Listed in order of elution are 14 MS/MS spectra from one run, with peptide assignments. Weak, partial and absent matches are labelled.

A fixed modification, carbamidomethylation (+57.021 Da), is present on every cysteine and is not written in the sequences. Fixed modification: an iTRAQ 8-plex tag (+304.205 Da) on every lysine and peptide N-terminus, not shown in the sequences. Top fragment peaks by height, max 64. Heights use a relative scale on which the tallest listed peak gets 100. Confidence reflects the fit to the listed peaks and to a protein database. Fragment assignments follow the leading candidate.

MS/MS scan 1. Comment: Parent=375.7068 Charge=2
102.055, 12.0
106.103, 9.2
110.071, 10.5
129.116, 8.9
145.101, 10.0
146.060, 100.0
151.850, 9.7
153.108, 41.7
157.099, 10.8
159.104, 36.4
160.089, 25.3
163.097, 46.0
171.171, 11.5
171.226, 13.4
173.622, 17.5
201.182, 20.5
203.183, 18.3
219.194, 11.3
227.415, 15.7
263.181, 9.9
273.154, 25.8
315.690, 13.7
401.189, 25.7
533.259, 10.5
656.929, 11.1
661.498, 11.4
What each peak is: none
Putative IDs: unknown
Measured neutral mass: 749.399 Da

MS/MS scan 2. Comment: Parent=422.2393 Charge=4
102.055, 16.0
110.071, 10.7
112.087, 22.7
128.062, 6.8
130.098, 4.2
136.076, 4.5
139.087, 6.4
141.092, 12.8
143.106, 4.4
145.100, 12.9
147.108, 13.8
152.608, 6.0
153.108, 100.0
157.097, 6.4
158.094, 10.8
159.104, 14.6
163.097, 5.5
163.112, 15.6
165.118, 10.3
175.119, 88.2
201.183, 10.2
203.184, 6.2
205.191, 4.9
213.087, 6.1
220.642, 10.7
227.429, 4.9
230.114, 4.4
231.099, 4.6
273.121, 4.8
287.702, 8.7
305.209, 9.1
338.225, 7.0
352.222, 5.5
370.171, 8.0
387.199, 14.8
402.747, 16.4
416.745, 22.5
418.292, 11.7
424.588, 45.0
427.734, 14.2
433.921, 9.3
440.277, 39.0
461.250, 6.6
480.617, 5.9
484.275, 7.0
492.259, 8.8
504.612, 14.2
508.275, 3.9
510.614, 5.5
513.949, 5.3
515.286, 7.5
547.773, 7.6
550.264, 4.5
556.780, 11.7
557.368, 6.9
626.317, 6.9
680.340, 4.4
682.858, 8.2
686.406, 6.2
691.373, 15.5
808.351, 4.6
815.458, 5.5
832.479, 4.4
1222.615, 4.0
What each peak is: y1 +R at 175.119 | y8(2+) at 427.734 | y9(2+) +E at 492.259 | y10(2+) +E at 556.780 | b1 +I at 418.292 | b2(2+) +R at 287.702 | b3(2+) +E at 352.222 | b4 +E at 832.479 | b4(2+) at 416.745 | b11(3+) at 504.612 | y1-NH3 at 158.094 | y10-H2O(2+) at 547.773 | y11-NH3(2+) at 626.317 | b2-NH3 at 557.368 | b3-NH3 at 686.406 | b4-NH3 at 815.458 | imm E at 102.055 | imm H at 110.071 | imm R-NH3 at 112.087
Putative IDs:
1. IREEHLGAGFPR	tentative
Measured neutral mass: 1684.928 Da

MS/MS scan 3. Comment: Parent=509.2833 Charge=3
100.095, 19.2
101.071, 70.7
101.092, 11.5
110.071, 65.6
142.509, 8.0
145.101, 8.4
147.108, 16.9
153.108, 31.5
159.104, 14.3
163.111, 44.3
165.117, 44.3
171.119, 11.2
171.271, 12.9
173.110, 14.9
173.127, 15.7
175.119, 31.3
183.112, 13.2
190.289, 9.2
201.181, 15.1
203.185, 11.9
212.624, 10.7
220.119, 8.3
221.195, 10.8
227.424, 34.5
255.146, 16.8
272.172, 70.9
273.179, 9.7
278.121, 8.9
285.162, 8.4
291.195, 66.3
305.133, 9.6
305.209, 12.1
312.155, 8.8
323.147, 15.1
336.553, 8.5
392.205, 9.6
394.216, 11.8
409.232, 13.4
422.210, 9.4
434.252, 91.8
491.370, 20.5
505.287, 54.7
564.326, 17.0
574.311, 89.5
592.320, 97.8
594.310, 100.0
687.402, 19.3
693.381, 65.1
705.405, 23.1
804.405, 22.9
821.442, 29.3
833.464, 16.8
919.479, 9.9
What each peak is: y1 +R at 175.119 | y2 +P at 272.172 | y3 +H at 409.232 | y5 +GQ at 594.310 | y6 +V at 693.381 | y7 +Q at 821.442 | b1 +E at 434.252 | b2 +A at 505.287 | b3 +S at 592.320 | b4 +L at 705.405 | b5 +Q at 833.464 | y2-NH3 at 255.146 | y3-NH3 at 392.205 | y7-NH3 at 804.405 | b3-H2O at 574.311 | b4-H2O at 687.402 | a3 at 564.326 | int. GQH at 323.147 | imm Q at 101.071 | imm H at 110.071
Putative IDs:
1. EASLQVGQHPR	confident
Chemical formula: C58[13C]7H108N21[15N]O20 | Theoretical neutral mass: 1524.8315 Da | Bonds covered: 9 of 10 | Organism: Capra hircus | Measured neutral mass: 1524.828 Da | Order not fixed by the main ion series: G7-Q8

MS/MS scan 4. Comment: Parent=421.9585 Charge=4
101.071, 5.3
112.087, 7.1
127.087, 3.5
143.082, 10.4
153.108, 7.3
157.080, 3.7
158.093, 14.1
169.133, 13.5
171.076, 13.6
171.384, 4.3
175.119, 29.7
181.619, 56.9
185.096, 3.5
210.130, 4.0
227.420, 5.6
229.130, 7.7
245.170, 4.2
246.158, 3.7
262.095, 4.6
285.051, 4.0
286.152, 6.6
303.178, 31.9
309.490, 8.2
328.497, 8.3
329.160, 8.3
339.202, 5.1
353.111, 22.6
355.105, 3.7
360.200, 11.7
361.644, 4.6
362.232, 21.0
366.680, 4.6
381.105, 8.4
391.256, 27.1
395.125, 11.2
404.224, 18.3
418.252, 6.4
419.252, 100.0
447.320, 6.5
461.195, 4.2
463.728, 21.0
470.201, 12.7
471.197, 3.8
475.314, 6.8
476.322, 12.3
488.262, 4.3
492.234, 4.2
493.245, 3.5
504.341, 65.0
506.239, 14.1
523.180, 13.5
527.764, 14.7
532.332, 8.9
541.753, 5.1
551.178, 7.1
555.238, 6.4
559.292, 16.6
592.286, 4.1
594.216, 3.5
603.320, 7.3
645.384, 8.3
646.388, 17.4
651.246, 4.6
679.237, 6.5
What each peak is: none
Putative IDs: unknown
Measured neutral mass: 1683.805 Da

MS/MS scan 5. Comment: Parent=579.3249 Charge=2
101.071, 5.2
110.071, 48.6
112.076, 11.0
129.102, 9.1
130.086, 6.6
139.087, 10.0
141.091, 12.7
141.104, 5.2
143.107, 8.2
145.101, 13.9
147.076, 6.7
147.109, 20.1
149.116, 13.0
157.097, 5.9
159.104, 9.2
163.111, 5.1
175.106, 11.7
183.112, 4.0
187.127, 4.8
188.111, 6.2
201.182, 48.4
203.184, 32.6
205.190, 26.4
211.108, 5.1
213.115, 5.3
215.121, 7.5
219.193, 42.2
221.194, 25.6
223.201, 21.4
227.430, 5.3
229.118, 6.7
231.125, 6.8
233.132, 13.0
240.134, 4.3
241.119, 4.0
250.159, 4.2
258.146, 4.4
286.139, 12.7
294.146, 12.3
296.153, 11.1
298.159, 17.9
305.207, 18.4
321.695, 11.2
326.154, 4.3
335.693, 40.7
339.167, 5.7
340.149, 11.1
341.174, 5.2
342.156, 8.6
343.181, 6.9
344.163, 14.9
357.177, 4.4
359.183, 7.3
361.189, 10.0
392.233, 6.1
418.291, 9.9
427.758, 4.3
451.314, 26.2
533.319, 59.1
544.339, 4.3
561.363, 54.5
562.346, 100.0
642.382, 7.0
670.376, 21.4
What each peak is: none
Putative IDs: no confident match
Measured neutral mass: 1156.635 Da

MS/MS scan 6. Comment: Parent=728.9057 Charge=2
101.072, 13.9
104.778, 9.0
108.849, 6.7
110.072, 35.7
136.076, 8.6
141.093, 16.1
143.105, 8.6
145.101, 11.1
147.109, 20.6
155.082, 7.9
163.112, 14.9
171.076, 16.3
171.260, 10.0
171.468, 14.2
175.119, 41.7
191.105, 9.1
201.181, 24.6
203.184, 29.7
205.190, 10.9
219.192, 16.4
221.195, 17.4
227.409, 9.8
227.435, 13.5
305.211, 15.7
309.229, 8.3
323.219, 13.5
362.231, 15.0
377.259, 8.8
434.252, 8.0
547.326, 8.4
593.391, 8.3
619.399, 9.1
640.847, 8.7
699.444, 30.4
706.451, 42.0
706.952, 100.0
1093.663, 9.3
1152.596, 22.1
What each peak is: none
Putative IDs: unidentified
Measured neutral mass: 1455.797 Da

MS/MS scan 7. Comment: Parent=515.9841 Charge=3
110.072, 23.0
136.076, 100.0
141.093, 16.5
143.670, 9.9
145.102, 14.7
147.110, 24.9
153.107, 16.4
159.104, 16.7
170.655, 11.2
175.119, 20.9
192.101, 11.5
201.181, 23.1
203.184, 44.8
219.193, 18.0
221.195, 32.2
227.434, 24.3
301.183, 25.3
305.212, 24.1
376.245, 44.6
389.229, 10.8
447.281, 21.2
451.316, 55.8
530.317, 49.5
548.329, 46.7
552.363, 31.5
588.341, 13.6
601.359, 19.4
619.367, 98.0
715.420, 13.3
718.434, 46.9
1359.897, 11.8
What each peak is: y1 +K at 451.316 | y2 +T at 552.363 | y3 +Y at 715.420 | b1 +A at 376.245 | b2 +A at 447.281 | b3 +T at 548.329 | b4 +A at 619.367 | b5 +V at 718.434 | b3-H2O at 530.317 | b4-H2O at 601.359 | imm Y at 136.076 | tag ion at 305.212
Putative IDs:
1. AATAVIYTK	confident
Chemical formula: C57[13C]14H120N16[15N]2O19 | Theoretical neutral mass: 1544.9388 Da | Bonds covered: 8 of 8 | Organism: Capra hircus | Measured neutral mass: 1544.930 Da | Order not fixed by the main ion series: none

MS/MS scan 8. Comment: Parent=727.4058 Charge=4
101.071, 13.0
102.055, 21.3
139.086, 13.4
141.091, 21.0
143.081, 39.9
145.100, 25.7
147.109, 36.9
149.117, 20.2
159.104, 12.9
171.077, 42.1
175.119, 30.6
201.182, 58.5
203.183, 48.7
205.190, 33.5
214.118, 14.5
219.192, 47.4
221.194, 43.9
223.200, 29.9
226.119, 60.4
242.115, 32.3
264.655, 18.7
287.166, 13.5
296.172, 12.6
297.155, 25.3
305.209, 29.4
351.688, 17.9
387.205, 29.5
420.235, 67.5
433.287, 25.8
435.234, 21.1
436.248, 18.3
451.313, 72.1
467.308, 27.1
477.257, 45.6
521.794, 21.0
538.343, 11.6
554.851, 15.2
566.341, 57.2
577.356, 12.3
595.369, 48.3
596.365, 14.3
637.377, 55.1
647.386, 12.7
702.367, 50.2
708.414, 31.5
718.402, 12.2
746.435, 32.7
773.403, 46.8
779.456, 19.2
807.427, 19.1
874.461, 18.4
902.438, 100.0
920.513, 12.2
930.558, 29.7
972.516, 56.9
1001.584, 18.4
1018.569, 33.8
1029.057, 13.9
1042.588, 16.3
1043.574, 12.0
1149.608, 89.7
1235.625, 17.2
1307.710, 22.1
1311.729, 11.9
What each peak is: y1 +K at 451.313 | y2 +D at 566.341 | y3 +A at 637.377 | y4 +A at 708.414 | y5 +A at 779.456 | b1 +D at 420.235 | b2 +G at 477.257 | b4 +PQ at 702.367 | b5 +A at 773.403 | b6 +E at 902.438 | b17(2+) at 972.516 | b18(2+) +L at 1029.057 | int. AAA at 214.118 | int. APG at 226.119 | int. PQA at 297.155 | int. PPALG at 436.248 | imm Q at 101.071 | imm E at 102.055 | tag ion at 305.209
Putative IDs:
1. DGPQAEPQAPGRPPALGLAAAADK	confident
Chemical formula: C113[13C]14H208N36[15N]2O39 | Theoretical neutral mass: 2905.5871 Da | Bonds covered: 12 of 23 | Organism: Capra hircus | Measured neutral mass: 2905.594 Da | Order not fixed by the main ion series: P3-Q4, P7-G17

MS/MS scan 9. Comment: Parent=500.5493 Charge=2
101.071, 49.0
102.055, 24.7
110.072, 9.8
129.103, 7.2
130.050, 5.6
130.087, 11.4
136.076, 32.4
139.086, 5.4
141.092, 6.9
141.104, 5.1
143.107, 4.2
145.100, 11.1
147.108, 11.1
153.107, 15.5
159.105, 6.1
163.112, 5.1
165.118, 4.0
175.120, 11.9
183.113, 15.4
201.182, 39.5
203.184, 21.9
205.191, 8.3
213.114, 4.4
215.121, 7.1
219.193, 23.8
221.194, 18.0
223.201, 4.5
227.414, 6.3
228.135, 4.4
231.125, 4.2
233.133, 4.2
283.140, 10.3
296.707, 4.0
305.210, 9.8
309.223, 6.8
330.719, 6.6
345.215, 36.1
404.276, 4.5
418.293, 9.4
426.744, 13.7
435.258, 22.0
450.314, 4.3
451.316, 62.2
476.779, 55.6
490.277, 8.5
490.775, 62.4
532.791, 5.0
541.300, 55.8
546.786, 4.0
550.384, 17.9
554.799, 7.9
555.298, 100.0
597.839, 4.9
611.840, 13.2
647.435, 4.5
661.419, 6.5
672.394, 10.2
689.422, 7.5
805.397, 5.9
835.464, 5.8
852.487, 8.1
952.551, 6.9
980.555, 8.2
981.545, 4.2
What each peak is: none
Putative IDs: none found
Measured neutral mass: 999.084 Da

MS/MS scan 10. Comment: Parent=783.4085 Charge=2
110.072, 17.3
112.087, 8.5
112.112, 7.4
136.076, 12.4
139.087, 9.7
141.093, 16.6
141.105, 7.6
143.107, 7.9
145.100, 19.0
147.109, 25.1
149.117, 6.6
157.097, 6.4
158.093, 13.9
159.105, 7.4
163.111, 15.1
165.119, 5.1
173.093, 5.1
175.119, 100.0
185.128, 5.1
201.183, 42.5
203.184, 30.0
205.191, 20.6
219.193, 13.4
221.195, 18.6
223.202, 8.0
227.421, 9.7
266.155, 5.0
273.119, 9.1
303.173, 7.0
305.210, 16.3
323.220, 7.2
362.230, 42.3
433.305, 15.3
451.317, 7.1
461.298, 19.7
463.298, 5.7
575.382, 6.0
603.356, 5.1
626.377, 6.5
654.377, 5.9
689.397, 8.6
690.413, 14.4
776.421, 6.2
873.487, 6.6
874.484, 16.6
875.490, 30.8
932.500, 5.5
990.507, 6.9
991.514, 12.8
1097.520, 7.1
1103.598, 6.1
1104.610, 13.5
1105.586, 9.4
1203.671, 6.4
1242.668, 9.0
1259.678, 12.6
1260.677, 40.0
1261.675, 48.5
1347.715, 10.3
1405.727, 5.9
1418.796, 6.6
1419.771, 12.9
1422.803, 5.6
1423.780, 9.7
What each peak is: none
Putative IDs: no reliable match
Measured neutral mass: 1564.802 Da

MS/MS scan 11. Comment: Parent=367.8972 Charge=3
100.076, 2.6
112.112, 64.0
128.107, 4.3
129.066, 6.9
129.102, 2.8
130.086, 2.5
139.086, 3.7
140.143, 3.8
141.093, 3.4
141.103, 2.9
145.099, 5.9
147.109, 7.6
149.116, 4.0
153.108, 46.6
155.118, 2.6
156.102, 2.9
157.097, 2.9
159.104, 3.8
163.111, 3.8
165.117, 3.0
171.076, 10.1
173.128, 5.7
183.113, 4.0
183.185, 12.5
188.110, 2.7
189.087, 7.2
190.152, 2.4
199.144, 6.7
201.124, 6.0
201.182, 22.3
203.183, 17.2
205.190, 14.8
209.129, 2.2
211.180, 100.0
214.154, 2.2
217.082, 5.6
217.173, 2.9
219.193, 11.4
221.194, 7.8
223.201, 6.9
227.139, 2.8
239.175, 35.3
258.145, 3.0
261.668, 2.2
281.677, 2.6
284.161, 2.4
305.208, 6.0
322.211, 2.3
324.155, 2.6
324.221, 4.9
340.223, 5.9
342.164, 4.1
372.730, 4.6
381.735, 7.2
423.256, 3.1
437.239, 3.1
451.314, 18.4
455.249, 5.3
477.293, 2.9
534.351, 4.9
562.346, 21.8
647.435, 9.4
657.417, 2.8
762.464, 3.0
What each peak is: none
Putative IDs: none found
Measured neutral mass: 1100.670 Da

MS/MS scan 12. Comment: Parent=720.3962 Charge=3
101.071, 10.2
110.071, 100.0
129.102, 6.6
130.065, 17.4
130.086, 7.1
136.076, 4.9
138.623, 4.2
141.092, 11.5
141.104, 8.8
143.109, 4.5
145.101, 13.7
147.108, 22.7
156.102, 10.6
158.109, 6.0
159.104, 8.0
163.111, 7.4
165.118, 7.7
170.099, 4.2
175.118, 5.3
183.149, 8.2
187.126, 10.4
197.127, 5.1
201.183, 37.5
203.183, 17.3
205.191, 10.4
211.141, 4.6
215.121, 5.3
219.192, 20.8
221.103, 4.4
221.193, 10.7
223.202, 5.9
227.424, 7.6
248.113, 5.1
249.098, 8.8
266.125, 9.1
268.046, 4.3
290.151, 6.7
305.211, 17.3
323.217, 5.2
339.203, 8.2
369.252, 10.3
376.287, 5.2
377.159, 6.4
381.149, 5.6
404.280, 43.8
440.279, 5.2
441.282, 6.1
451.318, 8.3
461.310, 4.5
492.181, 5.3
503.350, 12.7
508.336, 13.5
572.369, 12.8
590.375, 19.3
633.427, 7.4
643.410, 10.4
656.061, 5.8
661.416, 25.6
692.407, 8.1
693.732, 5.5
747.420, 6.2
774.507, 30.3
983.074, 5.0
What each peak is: none
Putative IDs: none found
Measured neutral mass: 2158.167 Da

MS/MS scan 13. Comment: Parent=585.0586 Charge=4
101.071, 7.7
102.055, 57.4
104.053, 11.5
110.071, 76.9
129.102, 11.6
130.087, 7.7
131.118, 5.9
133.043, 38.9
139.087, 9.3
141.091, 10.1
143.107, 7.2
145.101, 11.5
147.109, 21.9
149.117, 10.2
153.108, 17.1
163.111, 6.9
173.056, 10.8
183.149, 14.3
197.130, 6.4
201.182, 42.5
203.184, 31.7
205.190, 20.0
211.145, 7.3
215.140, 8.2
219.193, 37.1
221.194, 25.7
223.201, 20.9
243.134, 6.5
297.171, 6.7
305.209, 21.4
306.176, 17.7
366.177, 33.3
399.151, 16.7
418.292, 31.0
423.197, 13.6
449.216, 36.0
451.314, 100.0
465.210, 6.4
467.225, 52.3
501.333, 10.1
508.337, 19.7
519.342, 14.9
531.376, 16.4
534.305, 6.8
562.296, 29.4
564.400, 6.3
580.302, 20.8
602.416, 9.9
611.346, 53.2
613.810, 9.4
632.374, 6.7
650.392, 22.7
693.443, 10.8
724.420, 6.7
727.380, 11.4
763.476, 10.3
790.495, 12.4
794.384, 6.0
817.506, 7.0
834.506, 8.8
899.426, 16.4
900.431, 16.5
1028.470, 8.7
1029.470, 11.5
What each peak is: none
Putative IDs: unidentified
Measured neutral mass: 2336.205 Da

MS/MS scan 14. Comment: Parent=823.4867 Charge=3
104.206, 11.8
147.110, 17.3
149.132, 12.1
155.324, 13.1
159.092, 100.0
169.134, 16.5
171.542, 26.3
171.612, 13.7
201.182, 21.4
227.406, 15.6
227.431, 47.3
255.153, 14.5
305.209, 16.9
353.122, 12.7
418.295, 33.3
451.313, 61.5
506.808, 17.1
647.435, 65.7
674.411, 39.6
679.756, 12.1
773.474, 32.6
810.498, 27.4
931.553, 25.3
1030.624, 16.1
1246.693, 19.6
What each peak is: y1 +K at 451.313 | y3 +PV at 647.435 | y4 +Y at 810.498 | b1 +L at 418.295 | b3 +QQ at 674.411 | b4 +V at 773.474 | b6 +GT at 931.553 | b7 +V at 1030.624 | b9 +SE at 1246.693 | imm W at 159.092 | tag ion at 305.209
Putative IDs:
1. LQQVGTVSELWIYPVK	fairly confident
Chemical formula: C102[13C]14H186N26[15N]2O30 | Theoretical neutral mass: 2467.4300 Da | Bonds covered: 9 of 15 | Measured neutral mass: 2467.438 Da | Order not fixed by the main ion series: G5-T6, S8-E9, L10-I12, P14-V15

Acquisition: organism=Capra hircus. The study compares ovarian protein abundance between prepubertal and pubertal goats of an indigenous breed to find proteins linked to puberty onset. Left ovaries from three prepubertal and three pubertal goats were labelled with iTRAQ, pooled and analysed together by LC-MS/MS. Recorded for this sample: strain: Anhui white goat; material: ovary; itraq mix: prepubertal and pubertal ovaries. The protease here was trypsin. Tandem mass spectra were obtained on Q Exactive HF.